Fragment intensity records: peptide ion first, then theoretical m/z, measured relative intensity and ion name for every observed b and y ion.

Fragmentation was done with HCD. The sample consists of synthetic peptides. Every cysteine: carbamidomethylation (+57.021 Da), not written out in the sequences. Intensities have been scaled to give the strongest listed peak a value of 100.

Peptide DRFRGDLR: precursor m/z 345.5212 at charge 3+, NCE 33
175.119 21 y1
272.135 13 b2
288.156 6 b4(2+)
288.203 100 y2
308.680 4 y5(2+)
316.667 19 b5(2+)
374.180 77 b6(2+)
382.214 34 y6(2+)
403.230 6 y3
419.204 5 b3
460.251 15 y4

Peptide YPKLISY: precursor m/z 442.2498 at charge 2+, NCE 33
182.081 100 y1
261.123 6 b2
269.113 58 y2
351.713 4 b6(2+)
360.718 30 y6(2+)
382.197 2 y3
389.218 11 b3
495.281 3 y4
502.302 33 b4
615.386 20 b5
623.376 20 y5
702.419 23 b6
720.429 44 y6

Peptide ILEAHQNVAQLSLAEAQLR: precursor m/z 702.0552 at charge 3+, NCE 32
175.119 8 y1
227.175 12 b2
288.203 5 y2
356.218 2 b3
403.711 8 b7(2+)
416.262 8 y3
453.246 18 b8(2+)
487.299 33 y4
488.764 9 b9(2+)
552.793 20 b10(2+)
564.314 6 b5
609.336 7 b11(2+)
616.341 48 y5
652.852 4 b12(2+)
687.378 100 y6
692.373 7 b6
800.462 43 y7
806.416 19 b7
887.495 76 y8
905.484 26 b8
939.495 2 y17(2+)
976.521 36 b9
1000.579 27 y9
1104.580 25 b10
1128.637 10 y10
1199.674 4 y11
1217.664 3 b11
1304.696 2 b12

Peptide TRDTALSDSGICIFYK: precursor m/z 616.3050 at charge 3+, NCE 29
147.113 42 y1
310.176 23 y2
329.680 4 b6(2+)
365.683 9 y5(2+)
373.196 13 b7(2+)
422.225 4 y6(2+)
430.709 8 b8(2+)
457.245 29 y3
474.231 12 b4
494.252 10 y8(2+)
502.736 4 b10(2+)
545.268 68 b5
570.329 17 y4
658.352 62 b6
730.359 100 y5
737.866 31 y13(2+)
745.384 19 b7
843.443 28 y6
860.411 33 b8
900.465 41 y7
947.443 6 b9
987.497 28 y8
1004.464 41 b10
1102.524 12 y9
1117.548 6 b11
1189.556 17 y10

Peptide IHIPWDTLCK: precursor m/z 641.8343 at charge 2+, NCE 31
147.113 2 y1
251.150 100 b2
307.143 10 y2
364.234 56 b3
420.228 3 y3
460.221 2 y7(2+)
516.763 1 y8(2+)
521.275 10 y4
585.292 8 y9(2+)
636.302 6 y5
822.381 4 y6
919.434 100 y7
1032.518 28 y8